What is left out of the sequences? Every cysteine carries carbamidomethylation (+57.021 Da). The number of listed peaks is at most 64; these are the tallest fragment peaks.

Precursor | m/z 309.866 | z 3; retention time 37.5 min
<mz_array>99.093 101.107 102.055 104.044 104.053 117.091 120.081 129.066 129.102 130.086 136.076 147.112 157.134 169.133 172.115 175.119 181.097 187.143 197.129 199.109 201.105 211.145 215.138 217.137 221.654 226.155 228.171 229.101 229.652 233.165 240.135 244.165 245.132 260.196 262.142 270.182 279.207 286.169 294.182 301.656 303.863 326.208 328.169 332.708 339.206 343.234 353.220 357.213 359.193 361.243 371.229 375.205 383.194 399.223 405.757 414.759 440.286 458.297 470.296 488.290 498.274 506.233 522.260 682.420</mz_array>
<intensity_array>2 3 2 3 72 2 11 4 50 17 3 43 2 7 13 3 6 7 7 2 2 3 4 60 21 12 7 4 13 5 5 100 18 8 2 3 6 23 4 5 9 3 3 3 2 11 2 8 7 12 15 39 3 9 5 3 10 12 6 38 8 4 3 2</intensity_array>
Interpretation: VKELPTLK
Assignment confidence: 99%
Monoisotopic mass: 926.5801 Da | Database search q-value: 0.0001 | Measured neutral mass: 926.576 Da
Annotation: y1-H2O+ (129.102), y1+ (147.112), y1-NH3+ (130.086), int KEL (371.229), y4++ (229.652), y4+ (458.297), y3+ (361.243), y3-H2O+ (343.234), y4-H2O+ (440.286), p-H2O+++ (303.863), y2+ (260.196), b3+ (357.213), b2+ (228.171), b4+ (470.296), y7-H2O++ (405.757), b2-NH3+ (211.145), y7++ (414.759), Imm-K (101.107), b3-H2O+ (339.206), int KEL-H2O (353.220), Imm-E (102.055)

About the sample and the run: Source species: Cricetulus griseus. The digest was prepared with trypsin. MS2 spectra: HCD, acquired on Orbitrap Eclipse.